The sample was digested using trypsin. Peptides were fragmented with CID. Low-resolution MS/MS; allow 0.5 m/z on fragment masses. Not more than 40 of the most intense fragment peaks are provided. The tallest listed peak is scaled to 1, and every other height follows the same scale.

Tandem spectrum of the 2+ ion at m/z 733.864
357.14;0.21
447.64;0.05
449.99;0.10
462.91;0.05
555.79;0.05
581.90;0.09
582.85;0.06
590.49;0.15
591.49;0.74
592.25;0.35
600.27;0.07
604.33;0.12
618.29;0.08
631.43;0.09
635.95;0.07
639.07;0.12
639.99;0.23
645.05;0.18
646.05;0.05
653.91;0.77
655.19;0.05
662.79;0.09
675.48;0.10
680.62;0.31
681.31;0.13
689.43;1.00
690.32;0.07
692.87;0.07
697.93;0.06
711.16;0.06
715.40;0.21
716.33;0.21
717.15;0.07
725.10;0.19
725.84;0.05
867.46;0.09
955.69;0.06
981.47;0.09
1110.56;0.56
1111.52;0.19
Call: VNSGVSHSVNEPVAA 99%
Modified residues: none | Molecular formula: C61H99N19O23 | Monoisotopic mass: 1465.7161 Da | Order not shown by the fragments: V1-H7, S8-V9
Marked peaks:
* 357.14 = y4
* 600.27 = y6
* 681.31 = b7
* 867.46 = b9
* 981.47 = b10
* 1110.56 = b11
* 604.33 = b12++
* 653.91 = b13++
* 689.43 = b14++
* 618.29 = y13-H2O++
* 675.48 = y14-H2O++
* 725.10 = prec-H2O++
* 1111.52 = b11 isotope